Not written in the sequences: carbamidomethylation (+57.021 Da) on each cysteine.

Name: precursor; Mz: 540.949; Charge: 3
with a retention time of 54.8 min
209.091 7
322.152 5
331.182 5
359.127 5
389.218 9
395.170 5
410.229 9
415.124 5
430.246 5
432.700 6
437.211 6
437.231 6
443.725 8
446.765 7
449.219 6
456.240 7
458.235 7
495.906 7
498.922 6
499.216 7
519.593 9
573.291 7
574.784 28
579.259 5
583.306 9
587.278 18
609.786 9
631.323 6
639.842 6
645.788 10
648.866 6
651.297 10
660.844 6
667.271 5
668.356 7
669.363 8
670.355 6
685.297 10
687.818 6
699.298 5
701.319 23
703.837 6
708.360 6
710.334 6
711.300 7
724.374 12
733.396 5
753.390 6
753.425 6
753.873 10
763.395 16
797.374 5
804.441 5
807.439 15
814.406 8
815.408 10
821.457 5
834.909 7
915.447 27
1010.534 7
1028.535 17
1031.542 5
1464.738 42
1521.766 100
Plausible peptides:
- VGEGIHLTLNEN[-17.0265]SVR (70%)
Assignments: 437.211 [internal EGIH], 449.219 [y8-H2O^2], 456.240 [b5], 458.235 [y4], 573.291 [b11-H2O^2], 574.784 [y10-NH3^2], 583.306 [y10^2], 587.278 [y5], 631.323 [y11-NH3^2], 639.842 [y11^2], 668.356 [y12^2], 701.319 [y6], 797.374 [y7-NH3], 807.439 [b8], 814.406 [y7], 915.447 [y8], 1010.534 [y9-H2O], 1028.535 [y9], 1464.738 [y13], 1521.766 [y14]

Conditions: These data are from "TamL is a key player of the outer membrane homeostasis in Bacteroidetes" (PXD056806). The origin of the sample is Flavobacterium johnsoniae. Conditions of this sample: medium: CYE medium. Proteolysis: trypsin. Instrument used: timsTOF Pro.